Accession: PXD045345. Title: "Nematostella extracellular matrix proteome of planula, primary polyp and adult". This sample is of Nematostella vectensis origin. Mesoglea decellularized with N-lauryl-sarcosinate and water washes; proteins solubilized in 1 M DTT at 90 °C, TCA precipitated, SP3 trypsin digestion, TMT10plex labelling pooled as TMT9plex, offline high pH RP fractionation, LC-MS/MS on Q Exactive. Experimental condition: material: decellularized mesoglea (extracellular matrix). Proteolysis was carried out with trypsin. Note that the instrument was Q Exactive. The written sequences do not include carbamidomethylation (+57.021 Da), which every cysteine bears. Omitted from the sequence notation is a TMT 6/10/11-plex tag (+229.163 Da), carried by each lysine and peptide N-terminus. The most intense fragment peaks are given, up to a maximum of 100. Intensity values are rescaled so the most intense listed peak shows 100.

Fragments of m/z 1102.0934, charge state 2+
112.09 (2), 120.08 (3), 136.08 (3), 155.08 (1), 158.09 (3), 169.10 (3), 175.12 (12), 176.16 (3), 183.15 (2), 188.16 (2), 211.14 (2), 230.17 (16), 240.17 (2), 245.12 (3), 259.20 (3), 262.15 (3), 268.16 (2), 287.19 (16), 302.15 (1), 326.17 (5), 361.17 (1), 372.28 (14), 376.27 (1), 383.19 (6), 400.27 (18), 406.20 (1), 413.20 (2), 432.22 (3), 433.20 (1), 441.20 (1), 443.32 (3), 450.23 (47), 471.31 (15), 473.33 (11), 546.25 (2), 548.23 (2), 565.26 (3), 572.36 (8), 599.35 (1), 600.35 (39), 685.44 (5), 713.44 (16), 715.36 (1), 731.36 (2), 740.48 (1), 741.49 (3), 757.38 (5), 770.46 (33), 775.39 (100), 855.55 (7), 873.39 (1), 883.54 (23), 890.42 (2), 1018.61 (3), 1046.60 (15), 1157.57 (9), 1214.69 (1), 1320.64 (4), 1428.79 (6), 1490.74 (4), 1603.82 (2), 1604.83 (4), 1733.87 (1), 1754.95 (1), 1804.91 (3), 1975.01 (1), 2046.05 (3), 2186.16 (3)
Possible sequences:
- GIAELGIYPAVDPLDSTSR	0.99
PTMs: only the fixed ones | Elemental formula: C95[13C]4H160N23[15N]O32 | Calculated monoisotopic mass: 2202.1735 Da | Matched intensity: 90% | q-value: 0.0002 | Protein: ATP synthase subunit beta (NEMVEDRAFT_v1g230667, A7SPP0) | Precursor neutral mass: 2202.172 Da | Order not fixed by the main ion series: P9-A10, P13-L14, S16-T17
Annotation: 112.09 imm. R-NH3, 136.08 imm. Y, 158.09 y1-NH3, 169.10 int PA, 175.12 y1, 183.15 int PL-CO, 211.14 int PL, 230.17 cleaved tag, 245.12 y2-NH3, 259.20 a1, 262.15 y2, 268.16 int PAV, 287.19 b1, 326.17 int DPL, 372.28 a2, 383.19 int PAVD, 400.27 b2, 413.20 int PLDS, 432.22 y4-H2O, 433.20 y4-NH3, 441.20 int DPLD, 443.32 a3, 450.23 y4, 471.31 b3, 548.23 y5-NH3, 565.26 y5, 572.36 a4, 600.35 b4, 685.44 a5, 713.44 b5, 757.38 y7-H2O, 770.46 b6, 775.39 y7, 855.55 a7, 873.39 y8-NH3, 883.54 b7, 890.42 y8, 1018.61 a8, 1046.60 b8, 1157.57 y11, 1214.69 b10, 1320.64 y12, 1428.79 b12, 1490.74 y14, 1603.82 y15